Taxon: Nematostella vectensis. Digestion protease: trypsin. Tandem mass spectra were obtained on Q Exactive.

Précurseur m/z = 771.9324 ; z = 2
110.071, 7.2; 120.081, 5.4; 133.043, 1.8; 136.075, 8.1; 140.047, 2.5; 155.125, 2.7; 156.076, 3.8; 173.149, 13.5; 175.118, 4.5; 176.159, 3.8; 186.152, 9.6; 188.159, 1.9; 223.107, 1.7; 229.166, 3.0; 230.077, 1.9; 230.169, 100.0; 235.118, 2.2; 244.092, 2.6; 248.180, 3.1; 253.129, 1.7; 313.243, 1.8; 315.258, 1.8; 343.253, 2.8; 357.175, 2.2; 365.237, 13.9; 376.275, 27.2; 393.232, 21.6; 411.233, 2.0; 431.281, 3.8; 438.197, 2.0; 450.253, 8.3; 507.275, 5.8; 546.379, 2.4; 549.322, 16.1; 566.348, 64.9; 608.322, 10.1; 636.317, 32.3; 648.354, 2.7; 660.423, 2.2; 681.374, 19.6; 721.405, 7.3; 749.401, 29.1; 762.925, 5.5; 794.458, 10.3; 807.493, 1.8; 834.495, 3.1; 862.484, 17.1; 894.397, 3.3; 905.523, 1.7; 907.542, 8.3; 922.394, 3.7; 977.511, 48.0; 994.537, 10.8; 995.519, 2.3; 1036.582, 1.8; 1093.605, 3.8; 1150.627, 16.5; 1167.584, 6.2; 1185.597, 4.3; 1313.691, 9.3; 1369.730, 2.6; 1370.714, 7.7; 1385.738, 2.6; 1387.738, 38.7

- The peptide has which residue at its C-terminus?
  Lysine, written K.

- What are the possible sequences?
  {"(tmt)-YGGELIDW(kyn)K(tmt)": 0.90}

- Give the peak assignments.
  136.075: immonium Y, 230.169: cleaved tag, 244.092: int. GGE, 357.175: int. GGEL, 365.237: a1, 376.275: y1, 393.232: b1, 450.253: b2, 507.275: b3, 549.322: y2-17, 566.348: y2, 608.322: a4, 636.317: b4, 681.374: y3, 721.405: a5, 749.401: b5, 762.925: parent-18^2, 794.458: y4, 834.495: a6, 862.484: b6, 907.542: y5, 977.511: b7, 1036.582: y6, 1093.605: y7, 1150.627: y8, 1167.584: b8

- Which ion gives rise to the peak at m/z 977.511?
  m/z 977.511 is assigned as b7, that is, the first 7 residues (YGGELID), charge 1+.